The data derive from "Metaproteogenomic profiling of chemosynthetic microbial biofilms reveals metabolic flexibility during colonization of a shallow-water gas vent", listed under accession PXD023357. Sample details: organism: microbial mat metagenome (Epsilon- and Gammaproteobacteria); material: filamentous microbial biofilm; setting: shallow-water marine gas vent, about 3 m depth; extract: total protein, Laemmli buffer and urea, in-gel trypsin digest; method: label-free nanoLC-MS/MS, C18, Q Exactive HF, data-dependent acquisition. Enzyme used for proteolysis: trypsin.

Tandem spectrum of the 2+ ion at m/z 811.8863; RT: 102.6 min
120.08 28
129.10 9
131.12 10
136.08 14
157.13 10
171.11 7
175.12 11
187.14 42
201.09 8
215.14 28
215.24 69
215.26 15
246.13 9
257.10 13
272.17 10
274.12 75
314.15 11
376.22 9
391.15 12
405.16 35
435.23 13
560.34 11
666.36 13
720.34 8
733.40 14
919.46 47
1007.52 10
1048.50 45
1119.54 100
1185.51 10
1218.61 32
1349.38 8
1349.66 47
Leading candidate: LC[Carbamidomethyl]MVAEGEANIYPR
Certainty: 0.99
Close rivals: none
Calculated mass: 1621.7592 Da; Precursor mass error: -0.7 ppm; Intensity explained: 61%; Bonds covered: 9 of 13
Interpreted peaks:
y10 1119.54
b2 274.12
y12 1349.66
y8 919.46
y9 1048.50
b3 405.16
y11 1218.61
imm Y 136.08
y6 733.40
y3 435.23
int. C[Carbamidomethyl]MV 391.15
y1 175.12
y2 272.17
a2 246.13
int. AE 201.09
int. VA 171.11